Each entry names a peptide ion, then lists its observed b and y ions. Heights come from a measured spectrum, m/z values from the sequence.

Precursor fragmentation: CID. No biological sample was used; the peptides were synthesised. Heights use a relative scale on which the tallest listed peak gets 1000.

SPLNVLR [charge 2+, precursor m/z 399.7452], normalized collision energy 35
175.119   100 "y1"; 185.092   170 "b2"; 288.203   200 "y2"; 298.176   160 "b3"; 307.703   130 "y5^2+"; 356.229   1000 "y6^2+"; 387.271   250 "y3"; 412.219   60 "b4";
501.314   730 "y4"; 511.287   70 "b5"; 614.398   590 "y5"; 624.372   50 "b6"; 711.451   20 "y6"

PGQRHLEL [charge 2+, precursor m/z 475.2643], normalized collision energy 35
261.145   20 "y2"; 288.654   20 "b5^2+"; 345.196   240 "b6^2+"; 374.229   20 "y3"; 398.227   20 "y6^2+"; 409.717   1000 "b7^2+"; 426.738   60 "y7^2+"; 439.241   40 "b4";
511.287   20 "y4"; 576.300   110 "b5"; 667.389   20 "y5"; 689.384   160 "b6"; 795.447   20 "y6"; 852.469   30 "y7"

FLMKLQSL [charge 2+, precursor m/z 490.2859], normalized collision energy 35
219.134   130 "y2"; 261.160   380 "b2"; 347.193   60 "y3"; 381.223   20 "b6^2+"; 392.200   50 "b3"; 416.752   20 "y7^2+"; 424.739   170 "b7^2+"; 460.277   50 "y4";
520.295   20 "b4"; 588.372   130 "y5"; 633.379   30 "b5"; 719.412   1000 "y6"; 761.438   230 "b6"; 832.496   30 "y7"; 848.470   100 "b7"

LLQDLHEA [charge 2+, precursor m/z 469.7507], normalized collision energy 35
219.098   20 "y2"; 227.175   340 "b2"; 355.234   130 "b3"; 356.156   280 "y3"; 360.706   20 "b6^2+"; 413.209   60 "y7^2+"; 425.227   400 "b7^2+"; 583.345   30 "b5";
584.267   270 "y5"; 712.326   1000 "y6"; 720.404   40 "b6"; 825.410   50 "y7"; 849.446   20 "b7"

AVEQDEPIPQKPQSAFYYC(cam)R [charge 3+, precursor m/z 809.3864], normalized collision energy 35
498.213   10 "y3"; 543.241   20 "b5"; 596.266   60 "y9^2+"; 660.314   70 "y10^2+"; 661.276   30 "y4"; 666.843   10 "b12^2+"; 672.284   80 "b6"; 772.869   1000 "y12^2+";
774.389   160 "b14^2+"; 829.411   10 "y13^2+"; 877.938   480 "y14^2+"; 879.382   100 "y6"; 882.420   240 "b8"; 883.441   110 "b16^2+"; 942.459   90 "y15^2+"; 964.973   20 "b17^2+";
966.414   20 "y7"; 999.973   120 "y16^2+"; 1064.002   70 "y17^2+"; 1107.532   30 "b10"; 1128.523   80 "y18^2+"; 1191.525   50 "y9"; 1235.627   20 "b11"

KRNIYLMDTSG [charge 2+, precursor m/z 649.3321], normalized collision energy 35
264.119   70 "y3"; 285.203   20 "b2"; 379.146   40 "y4"; 394.742   40 "b6^2+"; 399.246   40 "b3"; 460.263   100 "b7^2+"; 510.186   110 "y5"; 512.330   170 "b4";
517.776   1000 "b8^2+"; 568.300   380 "b9^2+"; 585.285   50 "y10^2+"; 611.816   300 "b10^2+"; 623.271   90 "y6"; 675.394   270 "b5"; 786.334   50 "y7"; 788.478   420 "b6";
919.518   390 "b7"; 1034.545   350 "b8"; 1135.593   30 "b9"; 1169.562   40 "y10"

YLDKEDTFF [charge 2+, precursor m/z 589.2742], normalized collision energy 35
166.086   40 "y1"; 277.155   220 "b2"; 313.155   210 "y2"; 382.677   20 "b6^2+"; 392.182   60 "b3"; 414.202   30 "y3"; 433.201   30 "b7^2+"; 506.735   420 "b8^2+";
507.743   20 "y8^2+"; 520.277   40 "b4"; 529.229   30 "y4"; 649.319   50 "b5"; 658.272   20 "y5"; 764.346   120 "b6"; 786.367   60 "y6"; 865.394   470 "b7";
901.394   800 "y7"; 1012.462   1000 "b8"; 1014.478   60 "y8"

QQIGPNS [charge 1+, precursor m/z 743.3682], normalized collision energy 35
257.124   40 "b2"; 317.146   380 "y3"; 370.208   160 "b3"; 374.167   390 "y4"; 427.230   110 "b4"; 487.251   1000 "y5"; 524.283   20 "b5"; 615.310   20 "y6";
638.326   130 "b6"

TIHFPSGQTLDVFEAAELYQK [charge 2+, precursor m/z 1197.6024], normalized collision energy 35
352.198   100 "b3"; 438.235   50 "y3"; 499.266   180 "b4"; 551.319   90 "y4"; 596.319   10 "b5"; 599.311   20 "y10^2+"; 648.833   10 "b12^2+"; 680.361   70 "y5";
683.351   20 "b6"; 713.367   10 "y12^2+"; 722.367   20 "b13^2+"; 740.373   30 "b7"; 751.398   100 "y6"; 786.888   20 "b14^2+"; 822.436   140 "y7"; 827.920   10 "y14^2+";
856.430   10 "y15^2+"; 868.431   70 "b8"; 899.947   10 "y16^2+"; 922.447   20 "b17^2+"; 948.473   110 "y17^2+"; 951.478   140 "y8"; 969.479   60 "b9"; 978.989   30 "b18^2+";
1022.007   370 "y18^2+"; 1060.520   20 "b19^2+"; 1082.563   100 "b10"; 1090.537   930 "y19^2+"; 1098.547   170 "y9"; 1124.550   60 "b20^2+"; 1147.079   80 "y20^2+"; 1296.658   140 "b12";
1312.642   150 "y11"; 1425.726   90 "y12"; 1443.727   90 "b13"; 1526.774   120 "y13"; 1572.769   120 "b14"; 1643.806   90 "b15"; 1654.832   30 "y14"; 1711.854   60 "y15";
1714.844   90 "b16"; 1798.886   40 "y16"; 1843.886   100 "b17"; 1895.938   1000 "y17"; 1956.970   100 "b18"

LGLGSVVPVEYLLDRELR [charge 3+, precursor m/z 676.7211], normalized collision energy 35
284.197   30 "b3"; 287.177   20 "y4^2+"; 341.218   20 "b4"; 428.250   20 "b5"; 527.319   30 "b6"; 539.306   10 "y8^2+"; 573.347   20 "y4"; 626.387   30 "b7";
701.888   370 "y11^2+"; 751.422   600 "y12^2+"; 801.458   340 "y6"; 844.473   360 "y14^2+"; 872.983   1000 "y15^2+"; 929.525   140 "y16^2+"; 958.036   210 "y17^2+"

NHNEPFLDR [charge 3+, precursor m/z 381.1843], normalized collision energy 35
175.119   20 "y1"; 202.119   120 "y3^2+"; 248.101   50 "b4^2+"; 252.109   20 "b2"; 275.653   10 "y4^2+"; 290.146   230 "y2"; 296.627   370 "b5^2+"; 324.179   500 "y5^2+";
366.152   20 "b3"; 370.162   410 "b6^2+"; 403.230   1000 "y3"; 426.704   160 "b7^2+"; 495.195   270 "b4"; 550.298   200 "y4"; 592.247   150 "b5"; 647.351   50 "y5";
739.316   70 "b6"

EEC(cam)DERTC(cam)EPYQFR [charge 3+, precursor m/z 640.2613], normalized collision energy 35
259.092   20 "b2"; 322.187   70 "y2"; 355.685   540 "y5^2+"; 420.206   40 "y6^2+"; 450.246   110 "y3"; 460.674   20 "b7^2+"; 500.221   70 "y7^2+"; 534.150   20 "b4";
540.690   30 "b8^2+"; 550.745   250 "y8^2+"; 605.211   80 "b9^2+"; 613.309   140 "y4"; 628.796   360 "y9^2+"; 693.317   130 "y10^2+"; 710.362   1000 "y5"; 750.830   320 "y11^2+";
830.846   320 "y12^2+"; 839.405   200 "y6"; 999.435   50 "y7"; 1100.483   20 "y8"; 1209.415   10 "b9"